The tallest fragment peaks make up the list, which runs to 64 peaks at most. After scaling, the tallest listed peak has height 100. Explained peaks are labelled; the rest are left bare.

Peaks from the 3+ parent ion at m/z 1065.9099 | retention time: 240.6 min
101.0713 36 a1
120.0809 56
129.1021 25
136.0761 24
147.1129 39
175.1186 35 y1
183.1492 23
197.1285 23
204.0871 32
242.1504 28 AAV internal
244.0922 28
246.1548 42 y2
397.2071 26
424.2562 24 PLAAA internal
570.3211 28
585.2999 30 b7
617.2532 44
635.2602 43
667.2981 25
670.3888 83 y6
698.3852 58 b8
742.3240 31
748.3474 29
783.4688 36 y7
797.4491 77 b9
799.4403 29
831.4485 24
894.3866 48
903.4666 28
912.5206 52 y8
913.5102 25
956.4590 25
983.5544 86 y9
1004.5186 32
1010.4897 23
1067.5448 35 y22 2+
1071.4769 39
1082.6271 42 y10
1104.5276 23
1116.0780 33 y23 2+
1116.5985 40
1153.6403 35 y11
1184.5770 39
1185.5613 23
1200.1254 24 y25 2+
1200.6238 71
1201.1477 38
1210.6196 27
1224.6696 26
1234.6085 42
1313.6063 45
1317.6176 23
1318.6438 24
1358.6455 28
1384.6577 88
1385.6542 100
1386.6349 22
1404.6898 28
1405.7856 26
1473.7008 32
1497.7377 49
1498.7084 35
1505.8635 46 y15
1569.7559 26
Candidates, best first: {"QVSGAAALVPAPSGPDSGQPLAAAVAELPVLDAR": "90%"}
Modifications: none; Molecular formula: C140H231N39O46; Calculated mass: 3194.6935 Da; Precursor mass error: +4.5 ppm; Intensity explained: 33%; Bonds covered: 14 of 33; Organism: Homo sapiens; Residues the ladder does not order: Q1-A7, P10-A11, S13-Q19, P20-A23, P29-D32

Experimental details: Organism(s): Homo sapiens. Experimental condition: material: cell line; strain: DOV13. The sample was digested using trypsin. Fragmentation: HCD.